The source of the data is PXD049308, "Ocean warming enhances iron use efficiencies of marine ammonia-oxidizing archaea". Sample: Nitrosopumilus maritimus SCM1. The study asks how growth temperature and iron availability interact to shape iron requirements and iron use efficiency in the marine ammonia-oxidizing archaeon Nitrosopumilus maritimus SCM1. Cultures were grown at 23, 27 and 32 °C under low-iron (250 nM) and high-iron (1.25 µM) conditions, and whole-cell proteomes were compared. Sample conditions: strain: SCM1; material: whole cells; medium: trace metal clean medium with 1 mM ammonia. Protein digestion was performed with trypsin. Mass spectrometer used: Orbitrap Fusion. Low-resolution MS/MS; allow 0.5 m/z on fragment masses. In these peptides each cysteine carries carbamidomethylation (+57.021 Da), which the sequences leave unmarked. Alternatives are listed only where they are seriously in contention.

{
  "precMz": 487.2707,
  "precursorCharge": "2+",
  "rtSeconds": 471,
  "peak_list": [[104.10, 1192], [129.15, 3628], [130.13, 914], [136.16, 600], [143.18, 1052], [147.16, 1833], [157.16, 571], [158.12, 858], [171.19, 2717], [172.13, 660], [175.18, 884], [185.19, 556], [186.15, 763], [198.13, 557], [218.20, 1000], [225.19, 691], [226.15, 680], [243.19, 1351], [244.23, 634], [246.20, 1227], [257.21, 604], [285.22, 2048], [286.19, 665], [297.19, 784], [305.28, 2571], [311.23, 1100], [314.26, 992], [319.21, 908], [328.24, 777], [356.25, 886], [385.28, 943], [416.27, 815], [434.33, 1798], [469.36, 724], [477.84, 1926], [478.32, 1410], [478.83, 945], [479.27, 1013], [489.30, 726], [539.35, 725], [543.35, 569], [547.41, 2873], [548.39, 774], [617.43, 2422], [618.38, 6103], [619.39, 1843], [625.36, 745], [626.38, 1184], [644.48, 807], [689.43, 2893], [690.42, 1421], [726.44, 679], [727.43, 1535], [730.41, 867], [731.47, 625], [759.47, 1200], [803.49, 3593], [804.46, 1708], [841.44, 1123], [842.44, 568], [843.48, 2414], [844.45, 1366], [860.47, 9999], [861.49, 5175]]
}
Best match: IGNAALESAK 0.99
Formula: C41H72N12O15
Monoisotopic mass: 972.5240 Da
Error: +2.9 ppm
Explained intensity: 63%
Bonds covered: 9 of 9
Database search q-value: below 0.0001
Source protein: Oxidoreductase domain protein (Nmar_0136, A9A1R5)
Position in protein: 330-339
Organism: Nitrosopumilus maritimus
Order not fixed by the main ion series: none
Identified fragments: 129.15 is y1-H2O | 143.18 is a2 | 147.16 is y1 | 171.19 is b2 | 218.20 is y2 | 257.21 is a3 | 285.22 is b3 | 305.28 is y3 | 328.24 is a4 | 356.25 is b4 | 416.27 is y4-H2O | 434.33 is y4 | 478.32 is precursor-H2O²⁺ | 547.41 is y5 | 548.39 is y5 13C | 618.38 is y6 | 619.39 is y6 13C | 689.43 is y7 | 690.42 is y7 13C | 803.49 is y8 | 804.46 is y8 13C | 843.48 is y9-NH3 | 844.45 is y9-NH3 13C | 860.47 is y9 | 861.49 is y9 13C